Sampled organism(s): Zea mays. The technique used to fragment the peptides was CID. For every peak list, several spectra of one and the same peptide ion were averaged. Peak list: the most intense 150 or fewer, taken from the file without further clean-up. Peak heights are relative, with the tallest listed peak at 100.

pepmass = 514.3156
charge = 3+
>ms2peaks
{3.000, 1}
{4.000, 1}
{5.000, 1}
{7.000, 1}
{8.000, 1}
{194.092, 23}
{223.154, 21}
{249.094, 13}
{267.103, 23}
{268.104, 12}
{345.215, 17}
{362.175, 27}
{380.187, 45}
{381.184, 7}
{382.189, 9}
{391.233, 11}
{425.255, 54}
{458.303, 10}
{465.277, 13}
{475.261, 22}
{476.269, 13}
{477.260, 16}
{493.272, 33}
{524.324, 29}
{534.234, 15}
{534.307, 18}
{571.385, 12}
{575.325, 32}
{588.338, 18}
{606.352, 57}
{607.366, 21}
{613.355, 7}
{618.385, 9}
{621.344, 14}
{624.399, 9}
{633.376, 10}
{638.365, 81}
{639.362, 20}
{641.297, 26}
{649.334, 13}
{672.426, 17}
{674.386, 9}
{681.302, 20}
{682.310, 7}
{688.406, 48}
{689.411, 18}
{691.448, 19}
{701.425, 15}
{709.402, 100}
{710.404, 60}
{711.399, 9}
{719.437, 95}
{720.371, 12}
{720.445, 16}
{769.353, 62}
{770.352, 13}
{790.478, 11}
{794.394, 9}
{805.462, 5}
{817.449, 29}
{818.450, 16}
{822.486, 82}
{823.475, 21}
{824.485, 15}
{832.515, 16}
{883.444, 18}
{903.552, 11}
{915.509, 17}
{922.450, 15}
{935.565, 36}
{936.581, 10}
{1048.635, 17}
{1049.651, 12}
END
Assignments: 249.094 is b2-H2O; 267.103 is b2; 362.175 is b3-H2O; 380.187 is b3; 381.184 is b3 13C; 425.255 is y3; 465.277 is a4; 475.261 is b4-H2O; 476.269 is b4-H2O 13C; 493.272 is b4; 524.324 is y4; 588.338 is b5-H2O; 606.352 is b5; 607.366 is b5 13C; 621.344 is y5-NH3; 638.365 is y5; 639.362 is y5 13C; 691.448 is a6; 701.425 is b6-H2O; 709.402 is y6; 710.404 is y6 13C; 711.399 is y6 13C2; 719.437 is b6; 720.445 is b6 13C; 805.462 is y7-NH3; 822.486 is y7; 832.515 is b7; 903.552 is b8; 935.565 is y8; 936.581 is y8 13C; 1048.635 is y9; 1049.651 is y9 13C
Leading candidate: EHLILLLANVHIR 99%
Modifications: none
Share of listed intensity explained: 61%
Cleavages seen: 9 of 12